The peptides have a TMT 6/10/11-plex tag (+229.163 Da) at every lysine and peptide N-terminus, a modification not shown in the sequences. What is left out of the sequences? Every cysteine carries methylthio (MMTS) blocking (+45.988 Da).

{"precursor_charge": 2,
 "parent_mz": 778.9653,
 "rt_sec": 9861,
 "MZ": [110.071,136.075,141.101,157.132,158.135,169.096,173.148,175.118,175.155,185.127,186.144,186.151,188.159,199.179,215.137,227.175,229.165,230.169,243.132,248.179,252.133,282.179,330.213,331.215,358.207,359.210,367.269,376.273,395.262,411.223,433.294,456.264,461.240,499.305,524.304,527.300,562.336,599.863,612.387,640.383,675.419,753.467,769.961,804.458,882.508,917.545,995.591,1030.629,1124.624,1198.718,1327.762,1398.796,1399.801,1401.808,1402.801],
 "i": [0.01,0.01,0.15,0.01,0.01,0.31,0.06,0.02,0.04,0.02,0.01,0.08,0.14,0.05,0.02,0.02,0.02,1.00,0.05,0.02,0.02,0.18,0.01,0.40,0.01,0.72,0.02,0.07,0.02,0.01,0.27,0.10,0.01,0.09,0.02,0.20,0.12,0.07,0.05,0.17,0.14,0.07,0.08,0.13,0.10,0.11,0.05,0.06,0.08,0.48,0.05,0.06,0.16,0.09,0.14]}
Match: EPALLELEGK (confident)
Chemical formula: C65[13C]8H123N13[15N]2O21
Error: -4.3 ppm
Explained intensity: 84%
Measured neutral mass: 1555.916 Da
Fragment annotation: int(PA-CO) = 141.10; int(AL-CO) = 157.13; int(PA) = 169.10; int(AL) = 185.13; int(LL-CO) = 199.18; int(LE-CO) = 215.14; int(LL) = 227.18; tag ion = 230.17; int(LE) = 243.13; int(PAL) = 282.18; a1 = 331.22; b1 = 359.21; y1 = 376.27; int(PALL) = 395.26; y2 = 433.29; b2 = 456.26; a3 = 499.31; int(PALLE) = 524.30; b3 = 527.30; y3 = 562.34; y9++ = 599.86; a4 = 612.39; b4 = 640.38; y4 = 675.42; b5 = 753.47; prec-H2O++ = 769.96; y5 = 804.46; b6 = 882.51; y6 = 917.55; b7 = 995.59; y7 = 1030.63; b8 = 1124.62; y9 = 1198.72

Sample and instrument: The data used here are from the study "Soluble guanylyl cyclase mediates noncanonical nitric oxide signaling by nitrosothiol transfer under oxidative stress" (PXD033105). Organisms in this study: Mus musculus and Rattus norvegicus. The proteins were cleaved with trypsin. MS used: Q Exactive HF.